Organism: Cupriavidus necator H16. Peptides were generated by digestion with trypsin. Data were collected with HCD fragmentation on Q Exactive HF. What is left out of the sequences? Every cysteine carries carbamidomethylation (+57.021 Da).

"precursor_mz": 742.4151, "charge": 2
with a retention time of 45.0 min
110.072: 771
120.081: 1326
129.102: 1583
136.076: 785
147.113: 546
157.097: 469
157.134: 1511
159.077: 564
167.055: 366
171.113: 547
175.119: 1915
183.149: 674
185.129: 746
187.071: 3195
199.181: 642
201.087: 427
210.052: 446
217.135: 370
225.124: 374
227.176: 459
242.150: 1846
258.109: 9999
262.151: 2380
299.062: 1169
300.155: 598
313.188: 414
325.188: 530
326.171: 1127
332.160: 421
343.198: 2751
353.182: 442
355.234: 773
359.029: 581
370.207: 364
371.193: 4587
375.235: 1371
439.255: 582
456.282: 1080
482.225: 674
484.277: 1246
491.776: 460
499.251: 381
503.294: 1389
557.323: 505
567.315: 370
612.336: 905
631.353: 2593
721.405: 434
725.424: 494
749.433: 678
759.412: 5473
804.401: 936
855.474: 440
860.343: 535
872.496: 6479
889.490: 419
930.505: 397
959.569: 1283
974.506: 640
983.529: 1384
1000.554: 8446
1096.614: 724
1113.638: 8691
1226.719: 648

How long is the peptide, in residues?
It contains 13 residues.

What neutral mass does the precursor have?
Evaluating 2 × (m/z − 1.00728) gives 1482.816 Da.

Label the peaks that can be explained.
258.109 b3
1113.638 y9
1000.554 y8
872.496 y7
759.412 y6
371.193 b4
187.071 b2
343.198 a4
631.353 y5
262.151 y2
175.119 y1
242.150 internal-LQ
157.134 internal-AI-CO
503.294 y4
983.529 y8-NH3
375.235 y3
484.277 b5
456.282 a5
612.336 b6
355.234 internal-ILQ
185.129 internal-AI
1096.614 y9-NH3
1226.719 y10
199.181 internal-IL-CO
159.077 a2
557.323 y9++
725.424 b7
491.776 y8-H2O++
227.176 internal-IL
353.182 b4-H2O
855.474 y7-NH3
201.087 internal-EA
370.207 internal-QLQ

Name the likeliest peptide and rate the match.
- GEAILQLQQQLSR (very strong)

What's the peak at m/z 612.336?
The peak at m/z 612.336 is assigned to b6, which represents the first 6 residues (GEAILQ), charge 1+.

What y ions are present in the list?
y1, y2, y3, y4, y5, y6, y7, y8, y9 and y10.

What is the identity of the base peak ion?
mz=258.109; ion=b3; description=the first 3 residues (GEA), charge 1+

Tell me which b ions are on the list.
b2, b3, b4, b5, b6 and b7.